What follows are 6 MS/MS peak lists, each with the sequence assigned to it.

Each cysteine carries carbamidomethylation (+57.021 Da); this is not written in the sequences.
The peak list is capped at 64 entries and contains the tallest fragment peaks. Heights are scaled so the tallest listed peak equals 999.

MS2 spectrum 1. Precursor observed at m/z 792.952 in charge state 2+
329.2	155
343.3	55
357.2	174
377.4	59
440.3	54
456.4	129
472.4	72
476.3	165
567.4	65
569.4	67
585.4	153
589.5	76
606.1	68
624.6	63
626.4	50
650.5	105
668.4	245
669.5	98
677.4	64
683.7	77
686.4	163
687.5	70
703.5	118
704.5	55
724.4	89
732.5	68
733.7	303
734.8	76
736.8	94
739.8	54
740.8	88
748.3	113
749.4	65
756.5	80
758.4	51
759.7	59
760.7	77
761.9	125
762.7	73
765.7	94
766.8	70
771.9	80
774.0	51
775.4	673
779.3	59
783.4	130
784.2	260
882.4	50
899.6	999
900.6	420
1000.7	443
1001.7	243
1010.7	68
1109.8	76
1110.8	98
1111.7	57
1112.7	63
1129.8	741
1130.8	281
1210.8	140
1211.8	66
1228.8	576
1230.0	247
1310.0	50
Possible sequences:
#1 LSGVVETPVNLVTRT (confidence 99%)
Matched peaks:
329.2	155	a_4
343.3	55	none
357.2	174	b_4
377.4	59	y_3
440.3	54	none
456.4	129	b_5
472.4	72	none
476.3	165	y_4
567.4	65	b_6-H2O
569.4	67	none
585.4	153	b_6
589.5	76	y_5
606.1	68	none
624.6	63	none
626.4	50	none
650.5	105	none
668.4	245	b_7-H2O
669.5	98	b_7-H2O M+1
677.4	64	none
683.7	77	none
686.4	163	b_7
687.5	70	b_7 M+1
703.5	118	y_6
704.5	55	y_6 M+1
724.4	89	none
732.5	68	none
733.7	303	b_14++
734.8	76	none
736.8	94	y_14++
739.8	54	none
740.8	88	none
748.3	113	none
749.4	65	none
756.5	80	none
758.4	51	none
759.7	59	none
760.7	77	none
761.9	125	none
762.7	73	none
765.7	94	none
766.8	70	none
771.9	80	none
774.0	51	none
775.4	673	none
779.3	59	none
783.4	130	b_8
784.2	260	precursor-H2O++
882.4	50	none
899.6	999	y_8
900.6	420	y_8 M+1
1000.7	443	y_9
1001.7	243	y_9 M+1
1010.7	68	none
1109.8	76	none
1110.8	98	none
1111.7	57	none
1112.7	63	y_10-NH3
1129.8	741	y_10
1130.8	281	y_10 M+1
1210.8	140	y_11-H2O
1211.8	66	none
1228.8	576	y_11
1230.0	247	y_11 M+1
1310.0	50	none

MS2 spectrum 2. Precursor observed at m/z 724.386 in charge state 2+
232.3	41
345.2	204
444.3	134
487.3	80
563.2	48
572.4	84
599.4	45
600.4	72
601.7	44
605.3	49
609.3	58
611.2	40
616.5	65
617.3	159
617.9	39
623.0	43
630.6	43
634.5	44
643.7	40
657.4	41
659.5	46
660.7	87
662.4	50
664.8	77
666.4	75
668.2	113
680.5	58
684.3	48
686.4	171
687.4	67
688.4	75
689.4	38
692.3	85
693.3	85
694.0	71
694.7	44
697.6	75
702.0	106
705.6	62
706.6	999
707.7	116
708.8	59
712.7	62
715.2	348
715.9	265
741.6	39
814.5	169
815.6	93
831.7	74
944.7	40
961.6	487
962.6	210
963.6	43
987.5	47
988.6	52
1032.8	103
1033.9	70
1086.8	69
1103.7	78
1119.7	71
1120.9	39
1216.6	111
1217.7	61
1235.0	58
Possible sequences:
#1 ITNSAFQNQVLGR (confidence 99%)
Matched peaks:
232.3	41	y_2
345.2	204	y_3
444.3	134	y_4
487.3	80	b_5
563.2	48	none
572.4	84	y_5
599.4	45	none
600.4	72	none
601.7	44	none
605.3	49	none
609.3	58	none
611.2	40	none
616.5	65	none
617.3	159	b_6-NH3 or y_11++
617.9	39	none
623.0	43	none
630.6	43	none
634.5	44	none
643.7	40	none
657.4	41	none
659.5	46	none
660.7	87	none
662.4	50	none
664.8	77	none
666.4	75	none
668.2	113	y_12++
680.5	58	none
684.3	48	none
686.4	171	y_6
687.4	67	y_6 M+1
688.4	75	none
689.4	38	none
692.3	85	none
693.3	85	none
694.0	71	none
694.7	44	none
697.6	75	none
702.0	106	none
705.6	62	none
706.6	999	none
707.7	116	none
708.8	59	none
712.7	62	none
715.2	348	precursor-H2O++
715.9	265	none
741.6	39	none
814.5	169	y_7
815.6	93	y_7 M+1
831.7	74	none
944.7	40	none
961.6	487	y_8
962.6	210	y_8 M+1
963.6	43	none
987.5	47	b_9-NH3
988.6	52	none
1032.8	103	none
1033.9	70	none
1086.8	69	none
1103.7	78	none
1119.7	71	y_10
1120.9	39	none
1216.6	111	b_11
1217.7	61	b_11 M+1
1235.0	58	none

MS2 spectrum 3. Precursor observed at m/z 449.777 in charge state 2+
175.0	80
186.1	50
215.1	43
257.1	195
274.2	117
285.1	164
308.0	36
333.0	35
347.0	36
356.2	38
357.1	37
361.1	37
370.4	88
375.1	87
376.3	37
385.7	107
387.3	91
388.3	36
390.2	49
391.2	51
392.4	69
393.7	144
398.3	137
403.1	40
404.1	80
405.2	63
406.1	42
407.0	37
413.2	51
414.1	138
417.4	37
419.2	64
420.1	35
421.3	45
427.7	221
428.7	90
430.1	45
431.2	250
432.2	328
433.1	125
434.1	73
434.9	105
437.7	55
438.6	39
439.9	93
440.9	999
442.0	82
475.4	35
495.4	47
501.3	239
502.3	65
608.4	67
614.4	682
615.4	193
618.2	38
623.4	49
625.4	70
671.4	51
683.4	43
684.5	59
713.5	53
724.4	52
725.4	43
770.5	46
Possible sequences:
#1 AGGVLNIVR (confidence 99%)
Matched peaks:
175.0	80	y_1
186.1	50	b_3
215.1	43	none
257.1	195	y_2-NH3 or a_4
274.2	117	y_2
285.1	164	b_4
308.0	36	none
333.0	35	none
347.0	36	none
356.2	38	none
357.1	37	none
361.1	37	none
370.4	88	none
375.1	87	none
376.3	37	none
385.7	107	y_7++
387.3	91	y_3
388.3	36	none
390.2	49	none
391.2	51	none
392.4	69	none
393.7	144	none
398.3	137	b_5
403.1	40	none
404.1	80	none
405.2	63	none
406.1	42	none
407.0	37	none
413.2	51	none
414.1	138	none
417.4	37	none
419.2	64	none
420.1	35	none
421.3	45	none
427.7	221	none
428.7	90	none
430.1	45	none
431.2	250	none
432.2	328	none
433.1	125	none
434.1	73	none
434.9	105	none
437.7	55	none
438.6	39	none
439.9	93	none
440.9	999	precursor-H2O++
442.0	82	none
475.4	35	none
495.4	47	b_6-NH3
501.3	239	y_4
502.3	65	y_4 M+1
608.4	67	b_7-NH3
614.4	682	y_5
615.4	193	y_5 M+1
618.2	38	none
623.4	49	none
625.4	70	b_7
671.4	51	none
683.4	43	none
684.5	59	none
713.5	53	y_6
724.4	52	b_8
725.4	43	none
770.5	46	y_7

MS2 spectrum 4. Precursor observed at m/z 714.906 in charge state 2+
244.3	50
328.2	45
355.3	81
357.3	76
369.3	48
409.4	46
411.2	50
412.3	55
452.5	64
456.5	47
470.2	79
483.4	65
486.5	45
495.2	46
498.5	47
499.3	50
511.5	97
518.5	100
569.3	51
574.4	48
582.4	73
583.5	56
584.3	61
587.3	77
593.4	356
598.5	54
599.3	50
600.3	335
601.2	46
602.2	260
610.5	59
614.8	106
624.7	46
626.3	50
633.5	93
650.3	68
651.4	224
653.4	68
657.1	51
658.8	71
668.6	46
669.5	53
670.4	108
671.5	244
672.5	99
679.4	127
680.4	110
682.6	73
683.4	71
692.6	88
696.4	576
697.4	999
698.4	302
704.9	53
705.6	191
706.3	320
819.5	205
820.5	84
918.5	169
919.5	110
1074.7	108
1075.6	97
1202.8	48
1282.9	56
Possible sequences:
#1 ILQGVVVSDKNEK (confidence 98%)
Matched peaks:
244.3	50	none
328.2	45	none
355.3	81	b_3
357.3	76	none
369.3	48	none
409.4	46	none
411.2	50	none
412.3	55	b_4
452.5	64	none
456.5	47	none
470.2	79	none
483.4	65	a_5
486.5	45	none
495.2	46	none
498.5	47	none
499.3	50	none
511.5	97	b_5
518.5	100	y_4
569.3	51	none
574.4	48	none
582.4	73	none
583.5	56	none
584.3	61	none
587.3	77	none
593.4	356	none
598.5	54	none
599.3	50	none
600.3	335	none
601.2	46	none
602.2	260	y_11++
610.5	59	b_6
614.8	106	none
624.7	46	none
626.3	50	none
633.5	93	y_5
650.3	68	none
651.4	224	none
653.4	68	none
657.1	51	none
658.8	71	none
668.6	46	none
669.5	53	none
670.4	108	none
671.5	244	none
672.5	99	none
679.4	127	none
680.4	110	none
682.6	73	none
683.4	71	none
692.6	88	b_7-NH3
696.4	576	none
697.4	999	none
698.4	302	none
704.9	53	none
705.6	191	none
706.3	320	precursor-H2O++
819.5	205	y_7
820.5	84	y_7 M+1
918.5	169	y_8
919.5	110	y_8 M+1
1074.7	108	y_10
1075.6	97	none
1202.8	48	y_11
1282.9	56	b_12

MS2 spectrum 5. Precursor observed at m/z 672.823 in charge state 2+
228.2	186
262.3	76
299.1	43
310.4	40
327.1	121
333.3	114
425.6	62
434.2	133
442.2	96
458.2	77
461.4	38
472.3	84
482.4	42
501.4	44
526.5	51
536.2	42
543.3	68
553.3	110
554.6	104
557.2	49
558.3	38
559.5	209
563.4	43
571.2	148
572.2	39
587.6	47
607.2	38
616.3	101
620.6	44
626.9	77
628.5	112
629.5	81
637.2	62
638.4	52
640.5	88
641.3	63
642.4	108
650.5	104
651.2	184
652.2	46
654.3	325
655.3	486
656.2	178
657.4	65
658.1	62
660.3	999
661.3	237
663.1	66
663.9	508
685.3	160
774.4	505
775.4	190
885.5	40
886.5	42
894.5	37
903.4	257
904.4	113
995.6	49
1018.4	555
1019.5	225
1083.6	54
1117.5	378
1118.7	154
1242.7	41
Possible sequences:
#1 LNVDENPETASR (confidence 99%)
Matched peaks:
228.2	186	b_2
262.3	76	y_2
299.1	43	none
310.4	40	none
327.1	121	b_3
333.3	114	y_3
425.6	62	none
434.2	133	y_4
442.2	96	b_4
458.2	77	none
461.4	38	none
472.3	84	none
482.4	42	none
501.4	44	none
526.5	51	none
536.2	42	none
543.3	68	a_5
553.3	110	b_5-H2O
554.6	104	none
557.2	49	none
558.3	38	none
559.5	209	y_10++
563.4	43	y_5
571.2	148	b_5
572.2	39	b_5 M+1
587.6	47	none
607.2	38	none
616.3	101	y_11++
620.6	44	none
626.9	77	none
628.5	112	none
629.5	81	none
637.2	62	none
638.4	52	none
640.5	88	none
641.3	63	none
642.4	108	y_6-H2O
650.5	104	none
651.2	184	none
652.2	46	none
654.3	325	none
655.3	486	none
656.2	178	none
657.4	65	none
658.1	62	none
660.3	999	y_6
661.3	237	y_6 M+1
663.1	66	none
663.9	508	precursor-H2O++
685.3	160	b_6
774.4	505	y_7
775.4	190	y_7 M+1
885.5	40	y_8-H2O
886.5	42	none
894.5	37	b_8-NH3
903.4	257	y_8
904.4	113	y_8 M+1
995.6	49	none
1018.4	555	y_9
1019.5	225	y_9 M+1
1083.6	54	b_10
1117.5	378	y_10
1118.7	154	y_10 M+1
1242.7	41	none

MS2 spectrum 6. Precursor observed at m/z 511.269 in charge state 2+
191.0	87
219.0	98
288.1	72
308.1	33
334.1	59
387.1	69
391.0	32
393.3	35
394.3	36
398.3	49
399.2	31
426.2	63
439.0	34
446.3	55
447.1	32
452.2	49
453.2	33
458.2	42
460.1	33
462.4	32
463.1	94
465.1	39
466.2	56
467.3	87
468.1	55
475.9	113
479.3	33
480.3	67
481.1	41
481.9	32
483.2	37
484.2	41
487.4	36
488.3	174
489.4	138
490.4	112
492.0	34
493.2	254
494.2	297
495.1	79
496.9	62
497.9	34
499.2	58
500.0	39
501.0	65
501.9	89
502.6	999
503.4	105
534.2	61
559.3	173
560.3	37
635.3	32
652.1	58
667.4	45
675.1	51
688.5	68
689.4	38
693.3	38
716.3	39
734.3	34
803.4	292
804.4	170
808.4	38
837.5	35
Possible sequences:
#1 AFDEATVLR (confidence 98%)
Matched peaks:
191.0	87	a_2
219.0	98	b_2
288.1	72	y_2
308.1	33	none
334.1	59	b_3
387.1	69	y_3
391.0	32	none
393.3	35	none
394.3	36	none
398.3	49	none
399.2	31	none
426.2	63	none
439.0	34	none
446.3	55	none
447.1	32	none
452.2	49	none
453.2	33	none
458.2	42	none
460.1	33	none
462.4	32	none
463.1	94	b_4
465.1	39	none
466.2	56	none
467.3	87	none
468.1	55	none
475.9	113	y_8++
479.3	33	none
480.3	67	none
481.1	41	none
481.9	32	none
483.2	37	none
484.2	41	none
487.4	36	none
488.3	174	y_4
489.4	138	none
490.4	112	none
492.0	34	none
493.2	254	none
494.2	297	none
495.1	79	none
496.9	62	none
497.9	34	none
499.2	58	none
500.0	39	none
501.0	65	none
501.9	89	none
502.6	999	precursor-H2O++
503.4	105	none
534.2	61	b_5
559.3	173	y_5
560.3	37	y_5 M+1
635.3	32	b_6
652.1	58	none
667.4	45	none
675.1	51	none
688.5	68	none
689.4	38	none
693.3	38	none
716.3	39	b_7-H2O
734.3	34	b_7
803.4	292	y_7
804.4	170	y_7 M+1
808.4	38	none
837.5	35	none

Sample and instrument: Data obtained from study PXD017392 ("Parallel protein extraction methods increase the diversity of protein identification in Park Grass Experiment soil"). Protein cleavage by trypsin. Tandem mass spectra were obtained on LTQ Orbitrap. Fragment m/z values are accurate only to about 0.5.